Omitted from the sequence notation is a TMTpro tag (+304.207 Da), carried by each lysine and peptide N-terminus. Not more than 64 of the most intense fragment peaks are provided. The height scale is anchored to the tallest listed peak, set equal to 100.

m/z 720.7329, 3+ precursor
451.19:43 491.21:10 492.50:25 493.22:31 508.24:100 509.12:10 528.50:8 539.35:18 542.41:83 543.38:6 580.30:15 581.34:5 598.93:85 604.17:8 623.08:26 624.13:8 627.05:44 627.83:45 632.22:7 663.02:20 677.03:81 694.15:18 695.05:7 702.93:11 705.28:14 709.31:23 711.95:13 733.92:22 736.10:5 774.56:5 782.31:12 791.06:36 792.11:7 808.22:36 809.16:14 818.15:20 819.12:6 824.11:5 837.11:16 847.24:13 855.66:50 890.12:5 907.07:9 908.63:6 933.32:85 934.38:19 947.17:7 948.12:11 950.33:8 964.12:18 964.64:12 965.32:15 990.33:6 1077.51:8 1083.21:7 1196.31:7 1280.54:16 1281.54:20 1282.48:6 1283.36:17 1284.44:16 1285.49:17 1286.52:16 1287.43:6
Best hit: AHVEAGDVLGVNNEK 99%
Modifications: only the fixed ones; Explained intensity: 48%; Specificity: one end was not made by the enzyme
Explained peaks:
451.19 43 y1
491.21 10 ?
492.50 25 ?
493.22 31 b7²⁺
508.24 100 ?
509.12 10 ?
528.50 8 ?
539.35 18 y7²⁺
542.41 83 b8²⁺
543.38 6 ?
580.30 15 y2
581.34 5 y2+i
598.93 85 b9²⁺
604.17 8 ?
623.08 26 ?
624.13 8 ?
627.05 44 ?
627.83 45 b10²⁺
632.22 7 ?
663.02 20 ?
677.03 81 b11²⁺
694.15 18 y3
695.05 7 y3+i
702.93 11 ?
705.28 14 ?
709.31 23 ?
711.95 13 ?
733.92 22 b12²⁺
736.10 5 ?
774.56 5 ?
782.31 12 ?
791.06 36 b13²⁺
792.11 7 ?
808.22 36 y4
809.16 14 y4+i
818.15 20 ?
819.12 6 ?
824.11 5 y13²⁺
837.11 16 ?
847.24 13 ?
855.66 50 b14²⁺
890.12 5 ?
907.07 9 y5
908.63 6 ?
933.32 85 ?
934.38 19 ?
947.17 7 ?
948.12 11 ?
950.33 8 ?
964.12 18 y6
964.64 12 ?
965.32 15 ?
990.33 6 ?
1077.51 8 y7
1083.21 7 b8
1196.31 7 b9
1280.54 16 ?
1281.54 20 ?
1282.48 6 ?
1283.36 17 ?
1284.44 16 ?
1285.49 17 ?
1286.52 16 ?
1287.43 6 ?

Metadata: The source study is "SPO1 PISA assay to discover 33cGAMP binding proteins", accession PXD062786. Organism: Bacillus phage SPO1. Conditions of this sample: material: phage-infected cell lysate; extract: soluble protein after heat treatment (PISA); multiplexed conditions: buffer control, 3′3′-cGAMP 200 µM, 3′3′-cGG 200 µM; heat gradient 48–58 °C. Digest: trypsin. The mass spectrometer used was Orbitrap Eclipse, with CID as the fragmentation method. Fragment m/z values are accurate only to about 0.5.